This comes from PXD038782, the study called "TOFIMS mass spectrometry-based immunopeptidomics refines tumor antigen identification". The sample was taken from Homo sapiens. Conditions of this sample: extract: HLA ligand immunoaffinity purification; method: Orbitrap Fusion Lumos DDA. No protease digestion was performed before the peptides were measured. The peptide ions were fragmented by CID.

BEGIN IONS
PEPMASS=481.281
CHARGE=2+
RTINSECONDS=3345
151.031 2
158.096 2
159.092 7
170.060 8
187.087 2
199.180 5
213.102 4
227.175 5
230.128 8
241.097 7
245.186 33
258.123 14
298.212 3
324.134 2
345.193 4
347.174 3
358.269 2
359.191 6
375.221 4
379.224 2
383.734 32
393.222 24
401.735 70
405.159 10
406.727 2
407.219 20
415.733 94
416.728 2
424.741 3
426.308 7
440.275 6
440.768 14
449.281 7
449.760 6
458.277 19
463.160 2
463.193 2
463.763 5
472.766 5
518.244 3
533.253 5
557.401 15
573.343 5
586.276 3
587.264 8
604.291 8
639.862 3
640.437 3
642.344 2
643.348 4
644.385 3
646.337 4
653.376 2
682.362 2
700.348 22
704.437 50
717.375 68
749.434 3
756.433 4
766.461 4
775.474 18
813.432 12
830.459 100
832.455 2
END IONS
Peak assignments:
mz,ion
159.09,Imm-W
227.18,y2-H2O
230.13,a2
245.19,y2
258.12,b2
298.21,ALL internal
347.17,AM[Oxidation]K internal
358.27,y3
359.19,b6²⁺
405.16,b3
406.73,b7-H2O²⁺
407.22,b7-NH3²⁺
415.73,b7²⁺
426.31,KALL internal
449.28,prec-CH4SO²⁺
472.77,prec-NH3²⁺
533.25,b4
557.40,y5
586.28,b5-H2O
587.26,b5-NH3
604.29,b5
640.44,y6-CH4SO
653.38,b6-CH4SO
700.35,b6-NH3
704.44,y6
717.38,b6
766.46,b7-CH4SO
775.47,y7
813.43,b7-NH3
830.46,b7
Match: WAM[Oxidation]KALLI
Conf.: 99%
Elemental formula: C46H76N10O10S
Monoisotopic mass: 960.5467 Da
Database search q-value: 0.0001
Precursor neutral mass: 960.547 Da
Order not shown by the fragments: none